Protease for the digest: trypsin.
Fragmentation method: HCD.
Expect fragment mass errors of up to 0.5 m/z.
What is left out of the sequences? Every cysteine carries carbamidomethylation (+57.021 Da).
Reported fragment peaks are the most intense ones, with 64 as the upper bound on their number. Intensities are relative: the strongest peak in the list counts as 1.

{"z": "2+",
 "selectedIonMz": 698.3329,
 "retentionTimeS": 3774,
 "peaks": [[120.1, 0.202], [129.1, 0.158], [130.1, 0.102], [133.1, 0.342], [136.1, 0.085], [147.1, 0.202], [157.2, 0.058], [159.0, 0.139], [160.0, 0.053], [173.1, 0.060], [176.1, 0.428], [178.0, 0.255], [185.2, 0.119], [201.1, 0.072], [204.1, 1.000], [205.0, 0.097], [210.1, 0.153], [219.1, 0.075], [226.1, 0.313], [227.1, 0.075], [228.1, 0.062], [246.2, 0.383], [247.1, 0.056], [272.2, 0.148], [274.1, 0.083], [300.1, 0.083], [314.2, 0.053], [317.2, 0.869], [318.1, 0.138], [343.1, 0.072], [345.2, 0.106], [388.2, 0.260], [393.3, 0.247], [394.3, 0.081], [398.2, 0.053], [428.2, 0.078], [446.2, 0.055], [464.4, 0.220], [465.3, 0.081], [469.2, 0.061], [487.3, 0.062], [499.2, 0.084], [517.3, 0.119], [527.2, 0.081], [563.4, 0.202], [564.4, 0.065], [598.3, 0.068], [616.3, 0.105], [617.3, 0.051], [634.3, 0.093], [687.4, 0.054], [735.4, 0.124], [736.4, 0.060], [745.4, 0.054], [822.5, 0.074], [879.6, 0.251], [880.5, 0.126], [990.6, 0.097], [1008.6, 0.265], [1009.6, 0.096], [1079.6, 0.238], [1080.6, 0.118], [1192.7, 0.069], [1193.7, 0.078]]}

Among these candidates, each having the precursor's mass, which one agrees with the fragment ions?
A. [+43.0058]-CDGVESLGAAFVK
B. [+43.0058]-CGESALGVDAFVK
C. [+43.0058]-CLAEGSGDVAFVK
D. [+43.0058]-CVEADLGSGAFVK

The peptide is [+43.0058]-CLAEGSGDVAFVK (C).

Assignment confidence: strong, 90%
Assigned peaks: immonium F 120.1; y1-H2O 129.1; y1 147.1; a1 176.1; b1 204.1; y2 246.2; b2 317.2; b3 388.2; y3 393.3; y3 13C 394.3; y4 464.4; y4 13C 465.3; b4-H2O 499.2; b4 517.3; y5 563.4; y5 13C 564.4; y7 735.4; y7 13C 736.4; y8 822.5; y9 879.6; y9 13C 880.5; y10-H2O 990.6; y10 1008.6; y10 13C 1009.6; y11 1079.6; y11 13C 1080.6; y12 1192.7